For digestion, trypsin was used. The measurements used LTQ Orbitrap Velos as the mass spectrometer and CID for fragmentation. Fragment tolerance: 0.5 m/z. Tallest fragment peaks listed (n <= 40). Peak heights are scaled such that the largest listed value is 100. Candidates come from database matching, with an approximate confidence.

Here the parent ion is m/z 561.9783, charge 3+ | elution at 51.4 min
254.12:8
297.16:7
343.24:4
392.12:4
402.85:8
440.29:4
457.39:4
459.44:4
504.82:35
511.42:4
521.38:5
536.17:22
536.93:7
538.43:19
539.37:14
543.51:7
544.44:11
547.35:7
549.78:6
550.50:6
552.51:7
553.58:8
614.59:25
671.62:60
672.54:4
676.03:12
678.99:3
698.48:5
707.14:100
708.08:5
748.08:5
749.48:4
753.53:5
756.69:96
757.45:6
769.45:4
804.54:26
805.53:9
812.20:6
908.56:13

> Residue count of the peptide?
The peptide has 16 residues.

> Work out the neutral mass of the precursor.
The expression (m/z − 1.00728) × 3 evaluates to 1682.913 Da.

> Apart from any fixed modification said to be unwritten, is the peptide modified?
The answer is no.

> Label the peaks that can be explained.
804.54 is y6, 402.85 is y6 2+, 459.44 is y7 2+, 536.17 is y9 2+, 671.62 is y12 2+, 707.14 is y13 2+, 756.69 is y14 2+, 504.82 is y14 3+, 343.24 is b4, 769.45 is b15 2+, 254.12 is b3-H2O, 749.48 is b9-H2O, 538.43 is y15 3+ or b6-H2O, 614.59 is y11 2+ or b13 2+, 805.53 is y6 isotope

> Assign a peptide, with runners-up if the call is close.
ATVANVGPGLPHIFYK, 0.99

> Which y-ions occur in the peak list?
y6, y7, y9, y12, y13 and y14.

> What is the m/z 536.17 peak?
m/z 536.17 is y9 2+: the last 9 residues (PGLPHIFYK), charge 2+.

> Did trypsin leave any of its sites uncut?
No missed cleavages.

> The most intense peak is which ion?
The peak at m/z 707.14 is assigned to y13 2+, which represents the last 13 residues (ANVGPGLPHIFYK), charge 2+.